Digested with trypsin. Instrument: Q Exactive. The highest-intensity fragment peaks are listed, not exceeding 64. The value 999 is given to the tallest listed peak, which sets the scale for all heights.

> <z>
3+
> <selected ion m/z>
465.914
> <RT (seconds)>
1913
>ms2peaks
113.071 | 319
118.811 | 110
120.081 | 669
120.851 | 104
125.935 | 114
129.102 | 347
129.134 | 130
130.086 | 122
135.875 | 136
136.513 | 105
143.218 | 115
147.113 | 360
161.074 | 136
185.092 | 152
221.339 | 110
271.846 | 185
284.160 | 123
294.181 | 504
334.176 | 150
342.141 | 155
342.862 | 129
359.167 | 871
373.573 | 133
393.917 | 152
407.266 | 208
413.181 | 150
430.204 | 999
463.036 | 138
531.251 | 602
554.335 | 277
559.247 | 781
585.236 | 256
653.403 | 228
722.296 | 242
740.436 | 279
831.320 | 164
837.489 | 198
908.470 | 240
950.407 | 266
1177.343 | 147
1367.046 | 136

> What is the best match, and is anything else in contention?
RSDAEPSVFLFK - 99%

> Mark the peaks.
147.113 [y1] | 294.181 [y2] | 407.266 [y3] | 554.335 [y4] | 653.403 [y5] | 740.436 [y6] | 837.489 [y7] | 359.167 [b3] | 430.204 [b4] | 559.247 [b5] | 129.102 [y1-H2O] | 130.086 [y1-NH3] | 342.141 [b3-NH3] | 413.181 [b4-NH3] | 531.251 [a5] | 185.092 [int. PS] | 284.160 [int. PSV] | 334.176 [int. SVF] | 120.081 [immonium F]